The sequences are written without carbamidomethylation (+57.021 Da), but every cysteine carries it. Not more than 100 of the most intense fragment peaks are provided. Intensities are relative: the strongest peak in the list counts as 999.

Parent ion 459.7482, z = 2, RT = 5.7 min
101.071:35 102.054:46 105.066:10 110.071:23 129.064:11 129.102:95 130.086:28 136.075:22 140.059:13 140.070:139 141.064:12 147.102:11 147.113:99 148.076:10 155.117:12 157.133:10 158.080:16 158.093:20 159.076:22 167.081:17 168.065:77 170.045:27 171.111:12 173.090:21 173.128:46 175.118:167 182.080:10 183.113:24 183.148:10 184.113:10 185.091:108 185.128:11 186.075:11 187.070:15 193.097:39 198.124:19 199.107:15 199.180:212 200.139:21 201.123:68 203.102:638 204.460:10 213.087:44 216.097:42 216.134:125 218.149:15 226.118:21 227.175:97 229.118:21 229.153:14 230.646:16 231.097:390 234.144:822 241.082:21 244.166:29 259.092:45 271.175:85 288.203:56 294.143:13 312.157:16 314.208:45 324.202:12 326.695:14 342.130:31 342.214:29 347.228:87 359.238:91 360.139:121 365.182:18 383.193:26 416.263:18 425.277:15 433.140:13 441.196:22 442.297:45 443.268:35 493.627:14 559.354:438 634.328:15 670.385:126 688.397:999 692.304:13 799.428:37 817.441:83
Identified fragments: 175.118 -> y1 | 288.203 -> y2 | 359.238 -> y3 | 230.646 -> y4^2+ | 559.354 -> y5 | 688.397 -> y6 | 817.441 -> y7 | 231.097 -> b2 | 360.139 -> b3 | 158.093 -> y1-NH3 | 271.175 -> y2-NH3 | 342.214 -> y3-NH3 | 670.385 -> y6-H2O | 799.428 -> y7-H2O | 213.087 -> b2-H2O | 342.130 -> b3-H2O | 441.196 -> b4-H2O | 203.102 -> a2 | 157.133 -> int AL-CO | 173.090 -> int TA | 173.128 -> int VT-CO | 183.113 -> int VT-H2O | 185.128 -> int AL | 201.123 -> int VT | 229.118 -> int EV | 241.082 -> int EE-H2O | 259.092 -> int EE | 102.054 -> imm. E
Suggested sequence: TEEVTALR
Certainty: 0.99
Next best: none
Monoisotopic mass: 917.4818 Da
Matched intensity: 58%
Neutral mass: 917.482 Da

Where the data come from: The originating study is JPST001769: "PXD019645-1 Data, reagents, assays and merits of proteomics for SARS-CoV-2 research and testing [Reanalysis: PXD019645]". Digest: trypsin. Measured on Orbitrap Fusion Lumos.